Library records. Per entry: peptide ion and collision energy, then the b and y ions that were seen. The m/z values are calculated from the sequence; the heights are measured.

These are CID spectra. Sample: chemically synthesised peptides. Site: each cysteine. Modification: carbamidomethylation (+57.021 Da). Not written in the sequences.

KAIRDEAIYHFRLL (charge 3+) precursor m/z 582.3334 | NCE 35
200.139	8	b2
201.147	13	y3^2
235.166	5	b4^2
245.186	32	y2
292.679	21	b5^2
313.223	11	b3
343.211	611	y5^2
357.201	29	b6^2
392.719	103	b7^2
401.287	137	y3
424.742	529	y6^2
449.261	277	b8^2
469.325	57	b4
481.285	163	y7^2
516.803	331	y8^2
530.793	259	b9^2
548.355	986	y4
581.324	1	y9^2
584.352	8	b5
599.322	210	b10^2
638.838	21	y10^2
672.857	58	b11^2
685.414	999	y5
713.394	170	b6
716.888	27	y11^2
750.907	79	b12^2
773.430	186	y12^2
784.431	226	b7
807.449	182	b13^2
808.949	580	y13^2
848.478	576	y6
897.515	400	b8
961.562	41	y7
1032.599	44	y8
1060.579	180	b9
1161.641	12	y9
1197.637	1	b10
1276.668	5	y10
1344.706	1	b11

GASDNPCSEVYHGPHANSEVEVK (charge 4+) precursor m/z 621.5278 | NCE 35
188.116	3	y3^2
216.098	135	b3
246.181	919	y2
302.171	8	y5^2
331.125	245	b4
338.173	47	y9^3
345.687	12	y6^2
370.524	7	y10^3
375.224	23	y3
389.532	5	y11^3
402.709	22	y7^2
435.218	131	y12^3
438.227	171	y8^2
445.168	476	b5
474.292	209	y4
489.572	286	y13^3
522.595	612	y14^3
542.221	79	b6
555.283	331	y10^2
565.609	298	y15^3
594.620	693	y16^3
603.335	850	y5
647.964	193	y17^3
652.323	632	y12^2
659.262	120	b12^2
670.606	45	b19^3
690.367	153	y6
702.251	26	b7
733.855	881	y13^2
736.299	75	b14^2
779.666	999	b22^3
783.389	712	y14^2
785.682	109	y21^3
789.283	106	b8
804.410	242	y7
804.828	242	b15^2
809.361	26	y22^3
840.347	55	b16^2
875.447	89	y8
891.426	424	y16^2
897.368	458	b17^2
918.326	81	b9
940.884	42	b18^2
1005.406	88	b19^2
1012.506	94	y9
1017.394	22	b10
1019.968	211	y18^2
1109.559	12	y10
1119.461	18	b21^2
1166.580	33	y11
1168.995	2	b22^2
1180.458	8	b11
1303.639	2	y12

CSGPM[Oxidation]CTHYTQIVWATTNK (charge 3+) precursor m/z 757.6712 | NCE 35
232.129	1	y4^2
248.070	44	b2
261.156	19	y2
305.091	38	b3
360.687	30	y6^2
362.203	36	y3
402.144	8	b4
410.222	16	y7^2
463.251	145	y4
474.162	39	b8^2
534.288	209	y5
549.180	25	b5
555.694	42	b9^2
581.317	26	y10^2
606.218	110	b10^2
662.848	58	y11^2
670.247	195	b11^2
709.210	119	b6
720.367	710	y6
726.789	254	b12^2
731.378	77	y12^2
776.323	203	b13^2
781.902	53	y13^2
810.258	20	b7
819.436	428	y7
861.917	78	y14^2
869.363	161	b14^2
904.881	158	b15^2
932.520	186	y8
935.435	42	y15^2
947.317	59	b8
955.405	89	b16^2
983.961	362	y16^2
1012.472	999	y17^2
1055.988	79	y18^2
1060.579	125	y9
1110.380	28	b9
1161.626	96	y10
1211.428	21	b10
1324.690	31	y11
1339.486	12	b11
1452.570	15	b12
1461.749	7	y12
1551.639	6	b13
1562.796	1	y13
1722.827	1	y14

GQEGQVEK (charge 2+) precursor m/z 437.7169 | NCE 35
147.113	68	y1
186.087	453	b2
276.155	108	y2
315.130	375	b3
372.151	143	b4
375.224	156	y3
409.206	695	y7^2
500.210	103	b5
503.282	71	y4
560.304	609	y5
599.278	70	b6
689.346	999	y6
728.321	149	b7

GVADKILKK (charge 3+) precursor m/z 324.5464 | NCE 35
138.108	1	y2^2
147.113	9	y1
157.097	81	b2
194.650	2	y3^2
228.134	4	b3
236.132	1	b5^2
251.192	3	y4^2
275.208	4	y2
315.239	43	y5^2
343.161	6	b4
349.216	1	b7^2
372.753	30	y6^2
388.292	10	y3
408.271	999	y7^2
413.263	1	b8^2
457.805	2	y8^2
471.256	1	b5
501.376	3	y4
584.340	2	b6
629.471	1	y5
697.424	1	b7

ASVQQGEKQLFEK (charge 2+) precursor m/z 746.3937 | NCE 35
258.145	155	b3
276.155	125	y2
386.203	82	b4
396.734	11	y6^2
414.714	10	b8^2
423.224	319	y3
461.256	12	y7^2
478.743	37	b9^2
489.766	12	y8^2
514.262	71	b5
535.285	45	b10^2
536.308	262	y4
553.796	67	y9^2
571.283	37	b6
617.825	128	y10^2
664.366	292	y5
667.359	592	y11^2
673.341	51	b12^2
700.326	125	b7
710.875	276	y12^2
792.461	428	y6
828.421	57	b8
921.504	140	y7
956.480	185	b9
978.525	999	y8
1069.564	291	b10
1106.584	293	y9
1216.632	234	b11
1234.643	115	y10
1333.711	19	y11
1345.675	207	b12

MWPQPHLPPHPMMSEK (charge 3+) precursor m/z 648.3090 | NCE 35
182.097	1	y3^2
276.155	1	y2
318.127	93	b2
361.664	2	y6^2
363.187	1	y3
389.179	1	b6^2
415.180	2	b3
430.194	5	y7^2
445.721	3	b7^2
478.720	2	y8^2
494.228	3	y4
494.247	3	b8^2
527.246	62	y9^2
542.773	365	b9^2
543.238	365	b4
583.788	11	y10^2
611.303	15	b10^2
625.268	4	y5
640.291	62	b5
659.829	1	b11^2
700.844	125	y12^2
722.321	18	y6
725.350	5	b12^2
764.874	5	y13^2
777.350	3	b6
813.400	999	y14^2
859.380	1	y7
890.434	21	b7
898.907	9	b15^2
906.440	27	y15^2
956.433	1	y8
987.487	2	b8
1053.486	32	y9
1084.540	2	b9
1166.570	3	y10
1221.599	1	b10
1400.681	2	y12

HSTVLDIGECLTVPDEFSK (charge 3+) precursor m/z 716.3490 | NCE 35
213.111	10	b4^2
225.098	6	b2
234.145	26	y2
313.145	4	y5^2
326.146	10	b3
327.166	8	b6^2
361.671	73	y6^2
381.213	67	y3
411.206	25	y7^2
412.219	31	b8^2
425.214	20	b4
476.740	27	b9^2
510.256	127	y4
518.271	42	y9^2
538.298	48	b5
556.756	96	b10^2
598.287	108	y10^2
613.298	200	b11^2
625.283	51	y5
653.325	95	b6
662.808	42	y11^2
663.822	230	b12^2
691.319	147	y12^2
722.336	999	y6
747.861	29	y13^2
766.409	108	b7
805.374	23	y14^2
819.396	22	b15^2
821.404	301	y7
823.431	65	b8
883.917	109	b16^2
911.451	19	y16^2
922.452	322	y8
952.473	124	b9
957.451	137	b17^2
1000.967	69	b18^2
1005.490	12	y18^2
1035.536	57	y9
1112.504	54	b10
1195.566	21	y10
1225.588	29	b11
1324.609	1	y11
1326.636	14	b12
1381.630	3	y12
1425.704	32	b13

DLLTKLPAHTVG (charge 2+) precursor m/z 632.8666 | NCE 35
229.118	149	b2
276.155	35	y3
291.156	6	y6^2
342.202	132	b3
391.245	13	b7^2
411.745	34	y8^2
413.214	72	y4
443.250	213	b4
462.269	70	y9^2
484.251	37	y5
495.293	234	b9^2
518.811	266	y10^2
545.816	999	b10^2
571.345	101	b5
575.353	200	y11^2
581.304	585	y6
595.351	714	b11^2
684.429	331	b6
694.388	268	y7
781.482	37	b7
822.483	184	y8
852.519	137	b8
923.531	327	y9
989.578	164	b9
1036.615	82	y10
1090.625	18	b10
1149.699	1	y11

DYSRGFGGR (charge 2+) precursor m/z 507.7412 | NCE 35
175.119	10	y1
218.619	1	y4^2
232.140	3	y2
247.130	1	y5^2
279.098	8	b2
289.162	11	y3
290.130	1	b5^2
325.180	5	y6^2
366.130	4	b3
368.696	27	y7^2
420.685	4	b8^2
436.230	9	y4
450.228	999	y8^2
493.252	71	y5
522.231	16	b4
579.252	4	b5
649.353	1	y6
726.321	15	b6
736.385	1	y7
783.342	8	b7
840.363	23	b8

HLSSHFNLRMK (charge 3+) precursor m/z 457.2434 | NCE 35
147.113	77	y1
213.111	46	b4^2
251.150	532	b2
274.173	28	y4^2
278.153	74	y2
281.640	573	b5^2
331.194	75	y5^2
338.182	54	b3
355.174	450	b6^2
404.729	751	y6^2
412.196	399	b7^2
425.214	233	b4
434.254	321	y3
468.738	105	b8^2
473.258	172	y7^2
516.774	140	y8^2
546.789	319	b9^2
547.338	373	y4
560.290	999	y9^2
562.273	605	b5
612.309	321	b10^2
616.832	960	y10^2
661.381	656	y5
709.342	39	b6
808.450	317	y6
823.385	10	b7
936.469	7	b8
945.509	17	y7

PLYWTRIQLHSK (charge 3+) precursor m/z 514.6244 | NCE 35
147.113	2	y1
186.106	1	y3^2
211.144	72	b2
234.145	13	y2
363.219	1	y6^2
371.204	8	y3
374.207	28	b3
409.221	16	b6^2
441.269	19	y7^2
484.288	9	y4
491.793	48	y8^2
529.793	7	b8^2
560.287	6	b4
584.833	160	y9^2
612.346	6	y5
654.864	29	b10^2
661.334	1	b5
666.365	999	y10^2
698.380	36	b11^2
722.907	213	y11^2
725.430	7	y6
817.436	3	b6
881.532	5	y7
930.520	1	b7
982.579	1	y8
1058.578	1	b8
1171.662	4	b9